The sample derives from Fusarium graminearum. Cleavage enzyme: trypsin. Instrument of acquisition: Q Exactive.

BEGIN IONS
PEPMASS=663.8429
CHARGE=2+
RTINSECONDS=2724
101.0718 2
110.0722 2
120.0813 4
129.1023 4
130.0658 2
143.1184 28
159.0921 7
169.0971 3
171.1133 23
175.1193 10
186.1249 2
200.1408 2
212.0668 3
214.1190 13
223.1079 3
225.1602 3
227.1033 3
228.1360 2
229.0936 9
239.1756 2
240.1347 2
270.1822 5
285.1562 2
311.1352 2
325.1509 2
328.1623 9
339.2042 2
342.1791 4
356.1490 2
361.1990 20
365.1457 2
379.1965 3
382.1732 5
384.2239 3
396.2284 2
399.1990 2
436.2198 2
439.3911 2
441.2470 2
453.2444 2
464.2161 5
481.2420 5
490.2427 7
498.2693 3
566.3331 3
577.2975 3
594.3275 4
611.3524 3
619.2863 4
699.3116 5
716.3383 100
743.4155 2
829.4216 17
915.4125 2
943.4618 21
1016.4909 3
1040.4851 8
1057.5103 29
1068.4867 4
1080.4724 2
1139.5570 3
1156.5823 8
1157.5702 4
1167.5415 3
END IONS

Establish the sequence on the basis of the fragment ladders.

The precursor sits at m/z 663.8429 with charge 2+, so the neutral mass is 1325.671 Da.

y ladder, starting at 19.018 for water plus a proton, read from the C-terminus:
y1 175.1193: +156.1015 = R
y2 361.1990: +186.0797 = W
y3 490.2427: +129.0437 = E
y4 619.2863: +129.0436 = E
y5 716.3383: +97.0520 = P
y6 829.4216: +113.0833 = L/I
y7 943.4618: +114.0402 = N
y8 1057.5103: +114.0485 = N
y9 1156.5823: +99.0720 = V
Last y ion to MH+: 170.10 = a gap (could be A + V, or G + L/I, in either order)

b series, read from the N-terminus, beginning at a proton (1.007):
b2 171.1133: +170.1060 = a gap (could be A + V, or G + L/I, in either order)
b3 270.1822: +99.0689 = V
b4 384.2239: +114.0417 = N
b5 498.2693: +114.0454 = N
b6 611.3524: +113.0831 = L/I

So far the sequence reads [gap 170.1060]VNNLPEEWR, with masses in place of the unread parts. I and L are not distinguished.

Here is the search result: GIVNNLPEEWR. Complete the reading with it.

170.1060 Da is GI, whose residues add up to 170.106.
Peptide mass: 1325.673 Da (calculated).

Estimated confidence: confident, 99%
What each peak is: y1+ +R = 175.1193, y2+ +W = 361.1990, y3+ +E = 490.2427, y4+ +E = 619.2863, y5+ +P = 716.3383, y6+ +L = 829.4216, y7+ +N = 943.4618, y8+ +N = 1057.5103, y9+ +V = 1156.5823, b2+ +GI = 171.1133, b3+ +V = 270.1822, b4+ +N = 384.2239, b5+ +N = 498.2693, b6+ +L = 611.3524, y5-NH3+ = 699.3116, y8-NH3+ = 1040.4851, y9-NH3+ = 1139.5570, b5-NH3+ = 481.2420, b6-NH3+ = 594.3275, a2+ = 143.1184, internal-VN-CO = 186.1249, internal-NL-CO = 200.1408, internal-VN = 214.1190, internal-PE = 227.1033, internal-NL = 228.1360, internal-NN = 229.0936, internal-VNN = 328.1623, internal-NNL = 342.1791, internal-PEE = 356.1490, internal-IVNN = 441.2470, immonium W = 159.0921